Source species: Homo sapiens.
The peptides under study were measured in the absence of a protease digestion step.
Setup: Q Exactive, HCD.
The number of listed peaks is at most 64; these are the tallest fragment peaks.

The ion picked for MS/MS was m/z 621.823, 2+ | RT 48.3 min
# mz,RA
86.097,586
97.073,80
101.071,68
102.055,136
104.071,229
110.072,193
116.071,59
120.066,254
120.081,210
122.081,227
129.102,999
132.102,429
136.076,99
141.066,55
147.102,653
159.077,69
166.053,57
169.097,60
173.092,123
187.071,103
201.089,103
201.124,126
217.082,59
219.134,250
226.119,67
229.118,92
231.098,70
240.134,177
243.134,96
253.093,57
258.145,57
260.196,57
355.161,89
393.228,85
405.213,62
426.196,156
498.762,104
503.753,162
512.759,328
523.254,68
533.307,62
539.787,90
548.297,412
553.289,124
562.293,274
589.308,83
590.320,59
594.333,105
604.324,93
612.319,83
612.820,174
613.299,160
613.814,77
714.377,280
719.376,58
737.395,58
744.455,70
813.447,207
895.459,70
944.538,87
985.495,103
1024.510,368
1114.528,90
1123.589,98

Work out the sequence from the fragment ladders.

The precursor, m/z 621.823 with charge state 2+, has neutral mass 1241.631 Da.

y ladder, read from the C-terminal end, beginning with water plus a proton (19.018):
y1 120.066: +101.048 = T
y2 219.134: +99.068 = V
y ion 985.495: +766.361 = a gap of unknown composition
y ion 1114.528: +129.033 = E
Remaining mass between the last y ion and MH+: 128.11 = K

Here is the b series, read from the N-terminus and starting from a proton (1.007):
b2 258.145: +257.138 = a gap that fits E + K, or R + T (order open)
b3 405.213: +147.068 = F
b4 533.307: +128.094 = K
b5 590.320: +57.013 = G
b6 737.395: +147.075 = F
b8 895.459: +158.064 = a gap that fits A + S, or G + T (order open)
b9 1024.510: +129.051 = E
b10 1123.589: +99.079 = V
Step from the last b ion to MH+ less water: 101.04 = T

Reading, N- to C-terminus: KEFKGF<158.064>EVT (unresolved stretches are given as masses).

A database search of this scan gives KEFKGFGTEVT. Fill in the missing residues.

158.064 Da is GT, whose residues add up to 158.069.
Its calculated mass is 1241.629 Da, and the precursor gives 1241.631.

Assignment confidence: 0.99
Fragment ions: 120.066 -> y1; 219.134 -> y2; 985.495 -> y9; 1114.528 -> y10; 258.145 -> b2; 405.213 -> b3; 533.307 -> b4; 590.320 -> b5; 737.395 -> b6; 895.459 -> b8; 1024.510 -> b9; 512.759 -> b9^2; 1123.589 -> b10; 562.293 -> b10^2; 102.055 -> y1-18; 201.124 -> y2-18; 240.134 -> b2-18; 719.376 -> b6-18; 503.753 -> b9-18^2; 553.289 -> b10-18^2; 612.820 -> p-18^2; 613.299 -> p-17^2; 120.081 -> immonium F